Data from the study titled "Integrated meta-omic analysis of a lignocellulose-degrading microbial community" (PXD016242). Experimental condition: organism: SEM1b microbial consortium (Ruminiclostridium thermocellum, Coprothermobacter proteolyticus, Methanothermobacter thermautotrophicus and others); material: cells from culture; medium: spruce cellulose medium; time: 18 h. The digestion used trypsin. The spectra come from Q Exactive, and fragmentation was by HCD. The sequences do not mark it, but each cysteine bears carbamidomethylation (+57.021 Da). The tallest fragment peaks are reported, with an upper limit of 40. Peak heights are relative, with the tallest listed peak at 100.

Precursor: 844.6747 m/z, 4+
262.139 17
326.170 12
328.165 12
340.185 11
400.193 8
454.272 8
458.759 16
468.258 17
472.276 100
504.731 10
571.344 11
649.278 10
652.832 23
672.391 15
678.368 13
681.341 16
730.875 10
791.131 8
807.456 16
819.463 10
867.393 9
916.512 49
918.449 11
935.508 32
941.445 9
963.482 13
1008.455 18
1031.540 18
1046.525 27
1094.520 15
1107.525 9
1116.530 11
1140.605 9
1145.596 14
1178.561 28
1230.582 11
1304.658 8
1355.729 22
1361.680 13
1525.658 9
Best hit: KIEWLHQPPVSGHYEGPM[Oxidation]EIDPFTVPLDK
Chance of being right: 0.90
PTMs: oxidation on M18 | Share of listed intensity explained: 51% | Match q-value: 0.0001 | Protein: LmbIH (COPRO5265_0061, B5Y6N6) | Position in protein: 84-112 | Taxon: Coprothermobacter proteolyticus | Observed mass: 3374.670 Da | Residues the ladder does not order: K1-H6, P8-E19, P26-L27, D28-K29
Fragment annotation:
* 472.276 = y4
* 916.512 = y8
* 935.508 = b7
* 1031.540 = y9
* 468.258 = b7^2
* 262.139 = y2
* 807.456 = b6
* 458.759 = y8^2
* 672.391 = y6
* 326.170 = IDP internal
* 571.344 = y5
* 1230.582 = b21^2
* 1116.530 = b19^2
* 819.463 = y7
* 1107.525 = b19-18^2